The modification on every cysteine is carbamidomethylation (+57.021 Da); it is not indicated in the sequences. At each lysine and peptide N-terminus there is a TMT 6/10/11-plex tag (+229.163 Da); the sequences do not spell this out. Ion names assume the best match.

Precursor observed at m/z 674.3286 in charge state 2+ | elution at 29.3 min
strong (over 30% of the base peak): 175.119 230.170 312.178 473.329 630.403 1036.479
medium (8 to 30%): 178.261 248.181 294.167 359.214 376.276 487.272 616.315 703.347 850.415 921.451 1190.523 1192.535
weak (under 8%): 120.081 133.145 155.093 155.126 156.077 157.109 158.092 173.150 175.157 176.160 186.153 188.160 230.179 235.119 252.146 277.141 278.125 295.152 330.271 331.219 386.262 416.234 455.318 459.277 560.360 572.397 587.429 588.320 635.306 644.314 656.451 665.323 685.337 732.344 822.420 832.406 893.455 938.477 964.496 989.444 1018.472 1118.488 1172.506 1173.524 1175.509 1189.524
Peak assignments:
m/z 175.119: y1
m/z 312.178: y2
m/z 732.344: y6
m/z 989.444: y9
m/z 359.214: b1
m/z 416.234: b2
m/z 487.272: b3
m/z 616.315: b4
m/z 703.347: b5
m/z 850.415: b6
m/z 921.451: b7
m/z 1036.479: b8
m/z 157.109: y1-18
m/z 158.092: y1-17
m/z 294.167: y2-18
m/z 295.152: y2-17
m/z 685.337: b5-18
m/z 832.406: b6-18
m/z 1018.472: b8-18
m/z 331.219: a1
m/z 459.277: a3
m/z 588.320: a4
m/z 822.420: a6
m/z 893.455: a7
m/z 665.323: precursor-18(2+)
m/z 120.081: Imm-F
m/z 230.170: intact tag
Proposed peptide: EGAESFADHR
Confidence in the match: 99%
PTMs: only the fixed ones; Calculated mass: 1346.6418 Da; Share of listed intensity explained: 55%; Residues the ladder does not order: none

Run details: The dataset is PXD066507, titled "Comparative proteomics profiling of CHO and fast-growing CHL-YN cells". organism=Cricetulus griseus. RIPA lysis, DTT/iodoacetamide, SP3 cleanup, on-bead trypsin digestion, TMT10plex labelling, pooling, basic reversed-phase fractionation into 24 fractions; nanoLC C18 90 min gradient, Orbitrap Fusion Lumos, data-dependent top-15 HCD MS2. Experimental condition: tmt channels: CHO-K1-IgG cells, CHL-YN-IgG cells, lung tissue (triplicates); fraction: 24. Proteins were proteolysed with trypsin. MS instrument: Orbitrap Fusion Lumos | fragmentation: HCD.